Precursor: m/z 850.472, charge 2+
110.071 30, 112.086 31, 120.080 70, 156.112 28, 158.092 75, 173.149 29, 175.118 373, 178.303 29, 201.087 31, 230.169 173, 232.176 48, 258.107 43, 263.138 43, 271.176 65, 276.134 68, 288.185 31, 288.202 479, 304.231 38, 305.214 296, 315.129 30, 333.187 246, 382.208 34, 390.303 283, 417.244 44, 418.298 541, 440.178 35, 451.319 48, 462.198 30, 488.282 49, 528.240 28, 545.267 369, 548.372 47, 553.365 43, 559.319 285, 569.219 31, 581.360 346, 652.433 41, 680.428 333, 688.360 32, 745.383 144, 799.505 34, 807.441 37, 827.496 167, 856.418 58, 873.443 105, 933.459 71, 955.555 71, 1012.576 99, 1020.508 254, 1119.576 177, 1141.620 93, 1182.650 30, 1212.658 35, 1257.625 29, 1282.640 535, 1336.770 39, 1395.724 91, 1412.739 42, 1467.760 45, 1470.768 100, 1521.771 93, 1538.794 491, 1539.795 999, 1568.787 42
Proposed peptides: {"[TMTpro]-IYVFQGEAAEIR": 0.99}
Mods: a TMTpro tag on the N-terminus; Chemical formula: C72[13C]7H123N17[15N]2O22; Calculated monoisotopic mass: 1698.9266 Da; Matched intensity: 62%; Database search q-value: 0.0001; Measured neutral mass: 1698.929 Da; Residues whose order the peaks leave open: none
Ion assignments: imm R-NH3 = 112.086, imm F = 120.080, y(1)-NH3 = 158.092, y(1) = 175.118, int EA = 201.087, int GEA = 258.107, int YV = 263.138, y(2)-NH3 = 271.176, int FQ = 276.134, y(2) = 288.202, intact tag = 305.214, int QGE = 315.129, a(1) = 390.303, y(3) = 417.244, b(1) = 418.298, int FQGE = 462.198, y(4) = 488.282, a(2) = 553.365, y(5) = 559.319, b(2) = 581.360, a(3) = 652.433, b(3) = 680.428, y(6) = 688.360, y(7) = 745.383, a(4) = 799.505, b(4) = 827.496, y(8)-NH3 = 856.418, y(8) = 873.443, b(5) = 955.555, b(6) = 1012.576, y(9) = 1020.508, y(10) = 1119.576, b(7) = 1141.620, b(8) = 1212.658, y(11) = 1282.640, b(10) = 1412.739

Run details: The origin of the sample is Mus musculus. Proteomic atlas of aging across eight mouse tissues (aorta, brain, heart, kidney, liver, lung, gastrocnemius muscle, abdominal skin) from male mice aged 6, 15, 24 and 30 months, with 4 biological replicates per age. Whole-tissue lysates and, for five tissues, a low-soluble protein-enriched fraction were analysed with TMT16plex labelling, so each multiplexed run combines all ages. Recorded for this sample: strain: C57BL/6J; genotype: wild type; mixed in run: ages 6, 15, 24 and 30 months. Protease: trypsin. The spectra were recorded on Orbitrap Fusion Lumos.